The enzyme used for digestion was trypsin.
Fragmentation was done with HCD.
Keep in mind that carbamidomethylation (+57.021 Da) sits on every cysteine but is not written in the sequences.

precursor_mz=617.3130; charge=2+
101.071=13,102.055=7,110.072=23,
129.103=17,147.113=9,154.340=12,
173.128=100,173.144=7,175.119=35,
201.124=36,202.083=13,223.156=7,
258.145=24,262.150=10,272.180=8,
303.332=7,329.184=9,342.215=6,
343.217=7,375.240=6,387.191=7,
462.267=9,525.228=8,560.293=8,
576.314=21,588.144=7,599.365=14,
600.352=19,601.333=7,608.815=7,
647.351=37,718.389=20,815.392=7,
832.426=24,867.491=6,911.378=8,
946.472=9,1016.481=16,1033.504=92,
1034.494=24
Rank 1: TVSNNAANSLSR
Match confidence: almost certain, 99%
Modified residues: none
Calculated mass: 1232.6109 Da
Cleavages seen: 10 of 11
Neutral mass: 1232.611 Da
Order taken from the database: T1-V2
Peak annotations: 173.128: a2 | 1033.504: y10 | 647.351: y6 | 201.124: b2 | 175.119: y1 | 832.426: y8 | 576.314: y5 | 718.389: y7 | 1016.481: y10-17 | 202.083: internal SN | 262.150: y2 | 462.267: y4 | 946.472: y9 | 815.392: y8-17 | 375.240: y3